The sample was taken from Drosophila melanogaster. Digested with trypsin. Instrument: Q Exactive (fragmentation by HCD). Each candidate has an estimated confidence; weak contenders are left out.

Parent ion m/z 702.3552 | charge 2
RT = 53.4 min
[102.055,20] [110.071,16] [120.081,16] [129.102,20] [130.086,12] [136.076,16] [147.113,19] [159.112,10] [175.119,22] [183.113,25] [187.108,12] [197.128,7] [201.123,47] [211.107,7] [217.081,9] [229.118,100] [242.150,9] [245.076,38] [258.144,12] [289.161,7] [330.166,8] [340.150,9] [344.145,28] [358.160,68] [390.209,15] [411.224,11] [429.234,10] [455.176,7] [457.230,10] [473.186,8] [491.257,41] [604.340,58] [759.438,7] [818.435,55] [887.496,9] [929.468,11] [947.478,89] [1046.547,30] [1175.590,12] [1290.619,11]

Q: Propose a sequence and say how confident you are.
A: LDEVEDVLTTNR (0.99)

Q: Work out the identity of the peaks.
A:
  175.119 y1
  289.161 y2
  390.209 y3
  491.257 y4
  604.340 y5
  818.435 y7
  947.478 y8
  1046.547 y9
  1175.590 y10
  1290.619 y11
  229.118 b2
  358.160 b3
  457.230 b4
  929.468 y8-H2O
  211.107 b2-H2O
  340.150 b3-H2O
  201.123 a2
  330.166 a3
  429.234 a4
  217.081 internal DE-CO
  245.076 internal DE
  344.145 internal DEV
  473.186 internal DEVE
  102.055 E immonium